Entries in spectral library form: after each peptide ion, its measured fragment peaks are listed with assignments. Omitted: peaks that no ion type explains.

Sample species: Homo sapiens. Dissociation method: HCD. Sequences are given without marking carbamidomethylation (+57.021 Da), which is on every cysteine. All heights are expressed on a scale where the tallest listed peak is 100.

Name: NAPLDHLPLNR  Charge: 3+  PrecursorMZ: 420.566
* mass_to_charge=110.0714, intensity=6, annotation=imm(H)
* mass_to_charge=158.0923, intensity=63, annotation=a2
* mass_to_charge=168.0762, intensity=2, annotation=b2-H2O
* mass_to_charge=175.1189, intensity=9, annotation=y1
* mass_to_charge=183.1491, intensity=14, annotation=int. PL-CO
* mass_to_charge=186.0873, intensity=20, annotation=b2
* mass_to_charge=211.1441, intensity=5, annotation=int. PL
* mass_to_charge=223.1553, intensity=1, annotation=int. HL-CO
* mass_to_charge=225.0984, intensity=1, annotation=int. DH-CO
* mass_to_charge=251.1500, intensity=7, annotation=int. HL
* mass_to_charge=253.0932, intensity=7, annotation=int. DH
* mass_to_charge=289.1623, intensity=5, annotation=y2
* mass_to_charge=325.1869, intensity=2, annotation=int. PLN
* mass_to_charge=326.1704, intensity=11, annotation=int. PLD
* mass_to_charge=366.1772, intensity=10, annotation=int. LDH
* mass_to_charge=402.2463, intensity=6, annotation=y3
* mass_to_charge=432.7369, intensity=3, annotation=y7²⁺
* mass_to_charge=463.2296, intensity=23, annotation=int. PLDH
* mass_to_charge=479.2625, intensity=4, annotation=int. LDHL
* mass_to_charge=482.2742, intensity=4, annotation=y4-NH3
* mass_to_charge=489.2815, intensity=4, annotation=y8²⁺
* mass_to_charge=499.2983, intensity=100, annotation=y4
* mass_to_charge=537.8063, intensity=13, annotation=y9²⁺
* mass_to_charge=576.3146, intensity=18, annotation=int. PLDHL
* mass_to_charge=612.3826, intensity=18, annotation=y5
* mass_to_charge=749.4420, intensity=13, annotation=y6
* mass_to_charge=864.4708, intensity=10, annotation=y7
How sure: 0.99

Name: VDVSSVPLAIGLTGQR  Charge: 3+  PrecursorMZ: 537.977
* mass_to_charge=101.0719, intensity=8, annotation=imm(Q)
* mass_to_charge=143.1190, intensity=13, annotation=int. IG-CO
* mass_to_charge=157.1341, intensity=8, annotation=int. LA-CO
* mass_to_charge=171.1140, intensity=7, annotation=int. IG
* mass_to_charge=175.1199, intensity=19, annotation=y1
* mass_to_charge=183.1501, intensity=19, annotation=int. PL-CO
* mass_to_charge=185.1302, intensity=8, annotation=int. LA
* mass_to_charge=187.1090, intensity=18, annotation=a2
* mass_to_charge=211.1452, intensity=17, annotation=int. PL
* mass_to_charge=215.1040, intensity=22, annotation=b2
* mass_to_charge=242.1513, intensity=13, annotation=int. AIG
* mass_to_charge=282.1830, intensity=15, annotation=int. PLA
* mass_to_charge=314.1722, intensity=6, annotation=b3
* mass_to_charge=360.2012, intensity=22, annotation=y3
* mass_to_charge=461.2487, intensity=30, annotation=y4
* mass_to_charge=470.2258, intensity=14, annotation=b5-H2O
* mass_to_charge=488.2441, intensity=8, annotation=b5
* mass_to_charge=513.3141, intensity=10, annotation=y10²⁺
* mass_to_charge=569.2971, intensity=17, annotation=b6-H2O
* mass_to_charge=574.3356, intensity=18, annotation=y5
* mass_to_charge=587.3069, intensity=14, annotation=b6
* mass_to_charge=613.3503, intensity=22, annotation=y6-H2O
* mass_to_charge=631.3559, intensity=100, annotation=y6
* mass_to_charge=684.3537, intensity=6, annotation=b7
* mass_to_charge=744.4412, intensity=29, annotation=y7
* mass_to_charge=797.4421, intensity=6, annotation=b8
* mass_to_charge=815.4769, intensity=26, annotation=y8
* mass_to_charge=850.4792, intensity=6, annotation=b9-H2O
* mass_to_charge=868.4789, intensity=7, annotation=b9
* mass_to_charge=1025.6141, intensity=19, annotation=y10
How sure: 0.99